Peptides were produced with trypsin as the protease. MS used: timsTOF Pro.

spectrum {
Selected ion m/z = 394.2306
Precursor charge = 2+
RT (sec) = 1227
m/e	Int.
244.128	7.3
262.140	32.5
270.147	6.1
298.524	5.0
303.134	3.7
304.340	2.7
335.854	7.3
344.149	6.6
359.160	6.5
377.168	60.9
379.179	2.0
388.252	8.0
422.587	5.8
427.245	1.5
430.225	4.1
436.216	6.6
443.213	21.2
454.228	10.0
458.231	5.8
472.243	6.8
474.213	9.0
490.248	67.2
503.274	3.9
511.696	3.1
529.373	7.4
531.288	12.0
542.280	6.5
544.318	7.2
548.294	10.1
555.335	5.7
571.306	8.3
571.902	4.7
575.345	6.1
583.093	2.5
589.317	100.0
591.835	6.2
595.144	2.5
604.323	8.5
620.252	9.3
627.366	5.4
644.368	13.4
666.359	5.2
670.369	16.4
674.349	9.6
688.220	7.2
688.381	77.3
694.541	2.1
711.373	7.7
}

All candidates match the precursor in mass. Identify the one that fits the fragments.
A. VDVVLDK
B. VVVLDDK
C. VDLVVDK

The peptide is VVVLDDK (B). How many b and y ions does each candidate match? 2 for A, 5 for B and 2 for C.

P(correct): 0.99
Assigned peaks: y2 at 262.140, y3 at 377.168, y4 at 490.248, y5 at 589.317, y6 at 688.381, y2-H2O at 244.128, y3-H2O at 359.160, y4-H2O at 472.243, y5-H2O at 571.306, y6-H2O at 670.369, int. VLDD at 443.213